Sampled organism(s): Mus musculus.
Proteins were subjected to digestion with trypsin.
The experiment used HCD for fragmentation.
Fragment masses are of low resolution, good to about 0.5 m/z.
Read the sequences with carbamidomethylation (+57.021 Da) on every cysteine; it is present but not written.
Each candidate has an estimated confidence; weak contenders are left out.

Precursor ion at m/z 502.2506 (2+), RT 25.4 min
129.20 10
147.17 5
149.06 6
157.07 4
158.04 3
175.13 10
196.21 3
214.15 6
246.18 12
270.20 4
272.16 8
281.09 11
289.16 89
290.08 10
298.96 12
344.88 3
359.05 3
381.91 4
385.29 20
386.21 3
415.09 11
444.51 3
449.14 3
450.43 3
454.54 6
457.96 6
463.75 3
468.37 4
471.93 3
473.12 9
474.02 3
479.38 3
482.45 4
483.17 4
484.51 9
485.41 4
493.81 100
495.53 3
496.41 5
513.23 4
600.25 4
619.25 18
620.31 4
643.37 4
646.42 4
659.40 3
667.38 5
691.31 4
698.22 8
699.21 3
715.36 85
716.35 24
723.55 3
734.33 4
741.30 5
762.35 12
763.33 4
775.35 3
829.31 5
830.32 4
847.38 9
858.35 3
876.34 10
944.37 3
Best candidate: RLDGASDNR (confidence 99%)
Modified residues: none
Molecular formula: C38H66N16O16
Precursor mass error: +2.4 ppm
Bonds covered: 7 of 8
Source protein: Msx2-interacting protein (Spen, Q62504)
Position in protein: 132-140
Organism: Mus musculus
Peak labels:
- 129.20: a1
- 157.07: y1-H2O
- 175.13: y1
- 246.18: y4++
- 270.20: b2
- 272.16: y2-NH3
- 289.16: y2
- 385.29: b3
- 473.12: y4-H2O
- 474.02: y4-H2O M+1
- 513.23: b5
- 600.25: b6
- 619.25: y6
- 620.31: y6 M+1
- 698.22: b7-NH3
- 699.21: b7-NH3 M+1
- 715.36: b7
- 734.33: y7
- 847.38: y8